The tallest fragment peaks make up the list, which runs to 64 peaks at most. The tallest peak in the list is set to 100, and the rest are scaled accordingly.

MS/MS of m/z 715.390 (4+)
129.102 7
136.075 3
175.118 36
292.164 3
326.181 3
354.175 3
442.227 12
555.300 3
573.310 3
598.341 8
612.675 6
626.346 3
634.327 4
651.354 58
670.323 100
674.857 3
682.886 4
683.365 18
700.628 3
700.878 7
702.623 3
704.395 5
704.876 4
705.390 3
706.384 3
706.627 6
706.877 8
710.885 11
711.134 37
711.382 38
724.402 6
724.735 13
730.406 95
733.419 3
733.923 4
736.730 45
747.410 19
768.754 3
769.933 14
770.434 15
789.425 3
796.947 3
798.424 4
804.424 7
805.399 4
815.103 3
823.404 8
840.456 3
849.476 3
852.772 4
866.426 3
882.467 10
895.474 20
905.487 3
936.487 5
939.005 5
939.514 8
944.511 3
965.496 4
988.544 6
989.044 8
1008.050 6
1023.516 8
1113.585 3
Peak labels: 136.075 [immonium Y]; 175.118 [y1]; 292.164 [int YK]; 326.181 [y5^2]; 442.227 [b9^2]; 555.300 [b6]; 612.675 [b18^3]; 626.346 [b13^2]; 634.327 [y5-NH3]; 651.354 [y5]; 670.323 [b7]; 682.886 [b14^2]; 683.365 [y12^2]; 710.885 [precursor-H2O^4]; 711.134 [precursor-NH3^4]; 711.382 [precursor-NH3^4 iso1]; 730.406 [y20^3]; 736.730 [b22^3]; 747.410 [b15^2]; 768.754 [y21^3]; 796.947 [b16^2]; 798.424 [b24^3]; 804.424 [y14^2]; 805.399 [y7-H2O]; 823.404 [y7]; 840.456 [b17^2]; 852.772 [b25^3]; 866.426 [b9-NH3]; 882.467 [y16^2]; 895.474 [b26^3]; 936.487 [y8]; 939.005 [y17^2]; 939.514 [y17^2 iso1]; 965.496 [b10-NH3]; 988.544 [y18^2]; 989.044 [y18^2 iso1]; 1023.516 [y9]
Possible sequences:
  AGGNVRDGRVLGVLEVSRSIGDGQYKR [90%]
Theoretical neutral mass: 2857.5271 Da; Source protein: Integrin-linked kinase-associated serine/threonine phosphatase 2C (ILKAP, Q9H0C8); Protein positions: 274-300; Species: Homo sapiens; Observed mass: 2857.531 Da

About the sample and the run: The sample under study is from Homo sapiens. The enzyme used for digestion was trypsin. Ion dissociation was performed by HCD.